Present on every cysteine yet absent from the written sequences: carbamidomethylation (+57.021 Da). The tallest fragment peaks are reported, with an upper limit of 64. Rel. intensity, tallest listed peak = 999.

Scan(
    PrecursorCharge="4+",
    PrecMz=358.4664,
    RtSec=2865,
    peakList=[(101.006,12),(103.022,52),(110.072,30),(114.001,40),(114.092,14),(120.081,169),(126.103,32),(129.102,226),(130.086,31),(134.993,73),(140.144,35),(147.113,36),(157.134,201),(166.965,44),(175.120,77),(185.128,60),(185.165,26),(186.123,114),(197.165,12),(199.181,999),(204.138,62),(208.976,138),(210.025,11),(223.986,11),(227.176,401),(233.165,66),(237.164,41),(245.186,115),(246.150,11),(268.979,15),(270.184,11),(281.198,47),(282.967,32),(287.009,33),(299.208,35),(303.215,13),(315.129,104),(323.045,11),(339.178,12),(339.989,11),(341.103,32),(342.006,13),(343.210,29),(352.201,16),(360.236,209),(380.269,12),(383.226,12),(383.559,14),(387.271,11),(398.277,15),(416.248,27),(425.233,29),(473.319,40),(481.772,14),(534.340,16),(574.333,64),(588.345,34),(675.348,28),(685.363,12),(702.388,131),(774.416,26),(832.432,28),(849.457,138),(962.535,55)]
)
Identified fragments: y1 +R = 175.120, y2 +K = 303.215, y3 +G = 360.236, y4 +L = 473.319, y4++ = 237.164, y5 +D = 588.345, y6 +N = 702.388, y7 +F = 849.457, y7++ = 425.233, y8 +L = 962.535, y8++ = 481.772, y10++ +GK = 574.333, y10+++ = 383.226, y11+++ +V = 416.248, b2 +AI = 185.128, y3-NH3 = 343.210, y6-NH3 = 685.363, y7-NH3 = 832.432, a2 = 157.134, int GKL = 299.208, int IVGK = 398.277, immonium F = 120.081, y10+++ iso1 = 383.559
Candidate: AIVGKLFNDLGKR 99%
PTMs: none
Calculated mass: 1429.8405 Da
Precursor error: -2.8 ppm
Cleavages seen: 10 of 12
Precursor neutral mass: 1429.836 Da

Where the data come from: Proteins were proteolysed with trypsin. MS instrument: Q Exactive HF | fragmentation: HCD.